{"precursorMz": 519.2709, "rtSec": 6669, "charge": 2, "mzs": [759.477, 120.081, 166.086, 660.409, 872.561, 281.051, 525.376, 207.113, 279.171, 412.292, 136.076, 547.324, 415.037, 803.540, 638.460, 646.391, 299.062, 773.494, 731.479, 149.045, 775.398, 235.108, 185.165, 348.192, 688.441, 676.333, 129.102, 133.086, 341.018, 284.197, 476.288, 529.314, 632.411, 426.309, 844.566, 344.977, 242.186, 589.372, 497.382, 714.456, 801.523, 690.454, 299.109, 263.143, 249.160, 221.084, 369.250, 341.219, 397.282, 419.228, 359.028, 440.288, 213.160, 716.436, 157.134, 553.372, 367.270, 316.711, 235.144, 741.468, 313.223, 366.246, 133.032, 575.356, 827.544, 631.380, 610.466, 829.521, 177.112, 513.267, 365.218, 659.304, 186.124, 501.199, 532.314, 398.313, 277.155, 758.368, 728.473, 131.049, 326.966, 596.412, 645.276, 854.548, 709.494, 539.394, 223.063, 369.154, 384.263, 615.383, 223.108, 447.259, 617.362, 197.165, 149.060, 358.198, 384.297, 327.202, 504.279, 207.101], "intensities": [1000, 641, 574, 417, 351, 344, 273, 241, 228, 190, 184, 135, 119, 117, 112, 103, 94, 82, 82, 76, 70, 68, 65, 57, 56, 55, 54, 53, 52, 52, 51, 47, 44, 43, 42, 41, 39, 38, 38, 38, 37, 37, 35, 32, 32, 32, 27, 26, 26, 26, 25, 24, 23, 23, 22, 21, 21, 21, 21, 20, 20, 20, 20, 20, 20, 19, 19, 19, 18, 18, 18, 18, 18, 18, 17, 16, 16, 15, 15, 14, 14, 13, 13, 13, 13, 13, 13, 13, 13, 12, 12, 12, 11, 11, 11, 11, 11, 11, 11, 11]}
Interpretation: VYDALNVLM
Assignment confidence: low, 40%
Other candidates: none of these [low, 60%]
Precursor neutral mass: 1036.527 Da
Peak identities: imm. Y at 136.076, a2 at 235.144, b2 at 263.143, b6-NH3 at 659.304, b6 at 676.333, b7-NH3 at 758.368, b7 at 775.398
Probable co-eluting peptide: AYLKAIVLF (2+), giving y1 at 166.086, b2 at 235.108, y2 at 279.171, b3 at 348.192, b4 at 476.288, b5 at 547.324, b6 at 660.409, y6 at 690.454, b7 at 759.477, y7 at 803.540, b8 at 872.561

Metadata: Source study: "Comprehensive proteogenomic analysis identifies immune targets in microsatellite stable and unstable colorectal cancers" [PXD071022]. The sample derives from Homo sapiens. Sample details: material: primary tumor tissue (sigmoid colon); clinical group: colon adenocarcinoma; extract: HLA class I peptides (W6/32 immunoprecipitation). A protease was not used on the sample before the peptides were measured. Tandem mass spectra were obtained on Orbitrap Ascend.